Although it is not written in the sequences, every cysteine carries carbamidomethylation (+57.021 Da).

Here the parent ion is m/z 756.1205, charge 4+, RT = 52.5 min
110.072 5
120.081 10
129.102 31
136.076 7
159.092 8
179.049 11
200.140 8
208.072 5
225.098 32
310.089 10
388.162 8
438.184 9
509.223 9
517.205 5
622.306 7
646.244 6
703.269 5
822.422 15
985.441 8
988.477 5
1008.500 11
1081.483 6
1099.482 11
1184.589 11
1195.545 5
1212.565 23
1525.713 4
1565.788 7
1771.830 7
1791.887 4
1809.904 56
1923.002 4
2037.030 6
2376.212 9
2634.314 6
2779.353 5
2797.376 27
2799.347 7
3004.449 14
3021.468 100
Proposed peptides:
* SHHFVETFNIKPQDLHKCIARCHF, probability 90%
PTMs: only the fixed ones
Chemical formula: C135H201N41O35S2
Precursor error: -4.0 ppm
Backbone bonds with an ion: 6 of 23
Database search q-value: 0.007
Source protein: HAUS augmin-like complex subunit 6 (HAUS6, Q7Z4H7)
Position in protein: 148-171
Observed mass: 3020.453 Da
Interpreted peaks:
  3021.468 parent
  1809.904 y14
  225.098 b2
  2797.376 y22
  1212.565 b10
  1184.589 a10
  1099.482 b9
  120.081 imm. F
  509.223 b4
  985.441 b8
  1565.788 b13
  1081.483 b9-H2O
  2037.030 y16
  110.072 imm. H
  2779.353 y22-H2O
  1195.545 b10-NH3
  1923.002 y15
  1791.887 y14-H2O

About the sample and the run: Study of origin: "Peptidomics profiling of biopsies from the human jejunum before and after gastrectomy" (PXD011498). The analysed material came from Homo sapiens. Sample conditions: material: jejunum biopsy tissue; extract: peptides, guanidine HCl homogenate, acetonitrile precipitation, HLB solid phase extraction, reduced and alkylated. Prep note: protease digestion skipped. Acquisition instrument: Q Exactive.